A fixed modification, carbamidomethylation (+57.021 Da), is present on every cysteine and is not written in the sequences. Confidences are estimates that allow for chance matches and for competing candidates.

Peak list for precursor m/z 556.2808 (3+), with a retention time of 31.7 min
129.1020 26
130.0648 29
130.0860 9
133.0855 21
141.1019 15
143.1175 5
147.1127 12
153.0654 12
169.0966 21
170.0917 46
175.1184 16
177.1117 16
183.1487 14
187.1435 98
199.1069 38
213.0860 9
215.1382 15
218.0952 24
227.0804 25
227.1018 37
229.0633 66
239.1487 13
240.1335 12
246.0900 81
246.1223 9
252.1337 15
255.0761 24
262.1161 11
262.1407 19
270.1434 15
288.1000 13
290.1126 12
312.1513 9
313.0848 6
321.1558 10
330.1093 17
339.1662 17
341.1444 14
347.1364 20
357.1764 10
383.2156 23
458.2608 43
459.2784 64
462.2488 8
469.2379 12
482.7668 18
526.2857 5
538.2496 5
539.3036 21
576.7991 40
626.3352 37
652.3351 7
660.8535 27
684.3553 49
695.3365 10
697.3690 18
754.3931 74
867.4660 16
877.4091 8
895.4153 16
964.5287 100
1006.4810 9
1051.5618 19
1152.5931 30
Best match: NMTPATSPIGASGVAHR
Assignment confidence: 99%
Also possible: none in contention
Modified residues: none | Elemental formula: C69H115N23O23S | Monoisotopic mass: 1665.8257 Da | Intensity explained: 48% | Bond coverage: 12 of 16 | Source protein: Ubiquitin conjugation factor E4 B (UBE4B, O95155) | Residues: 59-75 | Measured neutral mass: 1665.821 Da | Stretches of unproven order: N1-M2, P4-A5, G13-V14, A15-H16
Assigned peaks:
141.1019	int(PA-CO)
169.0966	int(PA)
175.1184	y(1)
199.1069	int(TP)
218.0952	a(2)
229.0633	b(2)-NH3
246.0900	b(2)
252.1337	int(TPA-H2O)
270.1434	int(TPA)
330.1093	b(3)-NH3
347.1364	b(3)
357.1764	int(PATS)
383.2156	y(3)
482.7668	y(10)++
526.2857	y(11)++
539.3036	y(5)
626.3352	y(6)
652.3351	y(14)-NH3++
660.8535	y(14)++
697.3690	y(7)
754.3931	y(8)
867.4660	y(9)
964.5287	y(10)
1051.5618	y(11)
1152.5931	y(12)

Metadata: The biological source of the sample is Homo sapiens. Fragment ions were generated by HCD.